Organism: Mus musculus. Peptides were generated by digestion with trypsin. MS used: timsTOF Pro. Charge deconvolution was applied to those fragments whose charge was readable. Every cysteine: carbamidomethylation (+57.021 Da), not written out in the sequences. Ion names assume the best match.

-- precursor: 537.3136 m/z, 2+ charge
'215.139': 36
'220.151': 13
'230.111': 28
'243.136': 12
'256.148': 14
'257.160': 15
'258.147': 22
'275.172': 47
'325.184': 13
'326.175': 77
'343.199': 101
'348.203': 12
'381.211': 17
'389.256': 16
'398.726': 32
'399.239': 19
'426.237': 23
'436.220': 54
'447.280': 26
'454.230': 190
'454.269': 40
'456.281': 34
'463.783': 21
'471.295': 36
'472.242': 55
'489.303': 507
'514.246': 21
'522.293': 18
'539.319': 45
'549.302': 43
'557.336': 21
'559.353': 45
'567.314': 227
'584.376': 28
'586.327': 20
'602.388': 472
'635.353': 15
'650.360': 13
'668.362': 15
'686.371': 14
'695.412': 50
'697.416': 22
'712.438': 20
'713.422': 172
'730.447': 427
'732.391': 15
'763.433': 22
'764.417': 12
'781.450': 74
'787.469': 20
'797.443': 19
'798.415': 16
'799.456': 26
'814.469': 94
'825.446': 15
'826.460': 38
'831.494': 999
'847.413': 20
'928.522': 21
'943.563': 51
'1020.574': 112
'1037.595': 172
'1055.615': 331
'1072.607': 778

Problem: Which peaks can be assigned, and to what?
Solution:
831.494  y6
489.303  y3
602.388  y4
730.447  y5
567.314  b5-H2O
454.230  b4-H2O
713.422  y5-NH3
343.199  int(K[+86.0368]Q)
814.469  y6-NH3
326.175  b3-H2O
781.450  b6-H2O
472.242  b4
275.172  y2
215.139  a2
471.295  y3-H2O
456.281  int(QIK[+86.0368])
584.376  y4-H2O
799.456  b6
258.147  y2-NH3
463.783  y7-H2O 2+
257.160  y2-H2O
243.136  b2

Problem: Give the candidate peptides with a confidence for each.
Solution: ELTQIK[+86.0368]QK (very likely)